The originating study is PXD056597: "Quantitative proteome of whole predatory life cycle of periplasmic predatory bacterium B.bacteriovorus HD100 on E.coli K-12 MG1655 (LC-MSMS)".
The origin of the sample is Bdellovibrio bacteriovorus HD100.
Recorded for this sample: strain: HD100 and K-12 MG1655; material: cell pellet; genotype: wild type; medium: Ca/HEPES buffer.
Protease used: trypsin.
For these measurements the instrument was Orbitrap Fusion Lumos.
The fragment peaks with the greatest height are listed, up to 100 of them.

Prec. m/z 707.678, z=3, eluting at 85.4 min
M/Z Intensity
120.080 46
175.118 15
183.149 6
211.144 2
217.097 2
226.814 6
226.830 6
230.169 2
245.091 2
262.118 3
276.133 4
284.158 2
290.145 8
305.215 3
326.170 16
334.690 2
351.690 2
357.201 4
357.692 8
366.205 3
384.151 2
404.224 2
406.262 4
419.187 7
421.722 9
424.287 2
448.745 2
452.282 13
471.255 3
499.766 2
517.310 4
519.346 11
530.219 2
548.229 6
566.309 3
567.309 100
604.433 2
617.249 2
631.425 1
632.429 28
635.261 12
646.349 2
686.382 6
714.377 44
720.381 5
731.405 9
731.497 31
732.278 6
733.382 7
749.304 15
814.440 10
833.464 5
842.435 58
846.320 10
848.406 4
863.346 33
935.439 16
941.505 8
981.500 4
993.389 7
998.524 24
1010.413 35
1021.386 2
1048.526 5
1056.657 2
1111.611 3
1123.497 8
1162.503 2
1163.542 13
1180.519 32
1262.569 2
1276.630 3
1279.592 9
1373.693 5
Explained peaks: y1 +R 175.118; y2 +D 290.145; y3 +E 419.187; y4 +E 548.229; y5 +S 635.261; y6 +N 749.304; y7 +N 863.346; y8 +F 1010.413; y9 +L 1123.497; y10 +G 1180.519; y11 +V 1279.592; b1 +(+304.21)-F 452.282; b2 +D 567.309; b3 +F 714.377; b4 +Q 842.435; b5 +V 941.505; b6 +G 998.524; b7 +L 1111.611; y4-H2O 530.219; y5-H2O 617.249; y6-NH3 732.278; y7-NH3 846.320; y8-NH3 993.389; y10-H2O 1162.503; y11-NH3 1262.569; b6-NH3 981.500; a1 424.287; a3 686.382; a4 814.440; internal FN 262.118; internal FQ 276.133; immonium F 120.080; intact tag 305.215
Best candidate: (+304.21)-FDFQVGLFNNSEEDR
How sure: near certain, 99%
Modifications: a TMTpro tag on the N-terminus; Elemental formula: C88[13C]7H138N22[15N]2O31; Theoretical neutral mass: 2120.0135 Da; Backbone bonds with an ion: 14 of 14; Protein match: Flagellin (fliC5, Q6H8R3); Protein positions: 145-159; Taxon: Bdellovibrio bacteriovorus; Neutral mass: 2120.012 Da